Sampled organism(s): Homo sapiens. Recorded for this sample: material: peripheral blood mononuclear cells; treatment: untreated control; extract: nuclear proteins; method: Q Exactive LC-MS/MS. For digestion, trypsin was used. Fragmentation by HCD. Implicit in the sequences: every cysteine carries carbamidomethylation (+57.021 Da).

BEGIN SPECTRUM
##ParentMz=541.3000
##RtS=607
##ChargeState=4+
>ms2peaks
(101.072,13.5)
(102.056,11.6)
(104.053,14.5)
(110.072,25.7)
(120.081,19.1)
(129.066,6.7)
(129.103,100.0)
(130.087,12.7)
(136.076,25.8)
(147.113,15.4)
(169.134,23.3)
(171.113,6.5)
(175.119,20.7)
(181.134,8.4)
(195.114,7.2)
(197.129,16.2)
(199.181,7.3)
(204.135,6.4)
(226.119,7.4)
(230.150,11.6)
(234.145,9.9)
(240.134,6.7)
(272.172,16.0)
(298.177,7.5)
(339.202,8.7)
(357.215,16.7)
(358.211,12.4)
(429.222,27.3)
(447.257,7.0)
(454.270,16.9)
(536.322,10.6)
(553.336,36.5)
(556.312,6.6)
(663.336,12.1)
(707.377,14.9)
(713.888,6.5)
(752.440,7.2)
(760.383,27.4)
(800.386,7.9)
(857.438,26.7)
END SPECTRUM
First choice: KVEPVPVTKQ(deam)PTPPSEAAASK
How sure: likely
Other contenders: KVEPVPVTKQPTPPSEAAASK with an M+1 precursor, long shot
Protein: Kinectin (KTN1, Q86UP2) | Neutral mass: 2161.171 Da
Interpreted peaks for the first candidate: 147.113 is y1, 234.145 is y2, 447.257 is y5, 663.336 is y7, 760.383 is y8, 857.438 is y9, 429.222 is y9^2, 357.215 is b3, 454.270 is b4, 553.336 is b5, 129.103 is y1-H2O, 130.087 is y1-NH3, 358.211 is y4-H2O, 339.202 is b3-H2O, 298.177 is internal PVT, 102.056 is Imm-E